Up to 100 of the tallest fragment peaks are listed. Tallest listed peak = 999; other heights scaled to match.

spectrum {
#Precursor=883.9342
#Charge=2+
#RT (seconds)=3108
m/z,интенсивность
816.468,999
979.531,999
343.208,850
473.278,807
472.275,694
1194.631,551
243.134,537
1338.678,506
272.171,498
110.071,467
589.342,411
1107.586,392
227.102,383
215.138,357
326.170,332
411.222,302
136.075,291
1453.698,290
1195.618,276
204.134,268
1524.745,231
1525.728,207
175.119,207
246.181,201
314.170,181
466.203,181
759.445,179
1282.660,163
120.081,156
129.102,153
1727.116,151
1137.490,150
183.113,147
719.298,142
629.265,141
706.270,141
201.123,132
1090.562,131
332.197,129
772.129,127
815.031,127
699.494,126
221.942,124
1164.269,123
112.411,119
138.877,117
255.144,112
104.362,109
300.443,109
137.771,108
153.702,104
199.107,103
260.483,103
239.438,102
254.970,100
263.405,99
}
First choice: IEADGSSQYGGIFVAPR
Conf.: very likely, 90%
Formula: C78H119N21O26; Calculated monoisotopic mass: 1765.8635 Da; Mass error: -5.5 ppm; Intensity explained: 52%; Backbone bonds with an ion: 12 of 16; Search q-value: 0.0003; Measured neutral mass: 1765.854 Da; Order not fixed by the main ion series: I1-E2, G5-S6, G11-I12, F13-V14
Annotation: immonium F 120.081, immonium Y 136.075, y1 175.119, a2 215.138, b2 243.134, y2-NH3 255.144, y2 272.171, b3 314.170, y3 343.208, y5 589.342, y7 759.445, y8 816.468, y9 979.531, y10-NH3 1090.562, y10 1107.586, y11 1194.631, y13 1338.678, y14 1453.698, y15 1524.745

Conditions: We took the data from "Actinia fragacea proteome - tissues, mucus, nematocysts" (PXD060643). Species sampled: Actinia fragacea. Experimental condition: extract: SDT buffer protein extract, trypsin digest. Peptides were generated by digestion with trypsin. The spectra were recorded on Q Exactive HF.